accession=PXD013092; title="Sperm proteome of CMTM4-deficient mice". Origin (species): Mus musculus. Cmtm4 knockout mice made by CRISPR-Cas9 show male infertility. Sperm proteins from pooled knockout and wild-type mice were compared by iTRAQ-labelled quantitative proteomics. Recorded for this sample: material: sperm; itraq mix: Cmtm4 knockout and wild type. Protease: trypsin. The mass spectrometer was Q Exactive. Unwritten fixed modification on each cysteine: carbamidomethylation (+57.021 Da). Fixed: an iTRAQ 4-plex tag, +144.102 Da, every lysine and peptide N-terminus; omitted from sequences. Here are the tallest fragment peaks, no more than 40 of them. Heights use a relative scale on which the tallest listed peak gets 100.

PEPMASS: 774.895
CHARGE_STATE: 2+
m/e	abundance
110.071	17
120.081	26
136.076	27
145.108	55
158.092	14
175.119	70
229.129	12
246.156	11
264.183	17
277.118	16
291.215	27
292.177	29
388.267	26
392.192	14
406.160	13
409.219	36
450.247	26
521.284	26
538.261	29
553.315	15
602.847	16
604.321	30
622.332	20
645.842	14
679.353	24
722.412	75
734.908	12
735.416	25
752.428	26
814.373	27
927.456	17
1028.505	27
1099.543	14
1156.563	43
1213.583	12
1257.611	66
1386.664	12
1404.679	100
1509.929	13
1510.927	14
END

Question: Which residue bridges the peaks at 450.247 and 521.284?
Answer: Subtraction gives 71.037, which matches the residue mass of alanine (A) (71.037).

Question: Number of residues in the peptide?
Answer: Number of residues: 12.

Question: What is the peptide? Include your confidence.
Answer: FTGATIFEEYAR
Estimated confidence: 99%

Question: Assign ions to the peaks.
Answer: 175.119: y1, 246.156: y2, 409.219: y3, 538.261: y4, 814.373: y6, 927.456: y7, 1028.505: y8, 1099.543: y9, 1156.563: y10, 1257.611: y11, 292.177: b1, 450.247: b3, 521.284: b4, 622.332: b5, 735.416: b6, 158.092: y1-NH3, 229.129: y2-NH3, 392.192: y3-NH3, 604.321: b5-H2O, 264.183: a1, 277.118: int(FE), 406.160: int(FEE), 120.081: immonium F, 136.076: immonium Y, 145.108: whole tag

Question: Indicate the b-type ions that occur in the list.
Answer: b1, b3, b4, b5 and b6.

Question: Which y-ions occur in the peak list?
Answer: y1, y2, y3, y4, y6, y7, y8, y9, y10 and y11.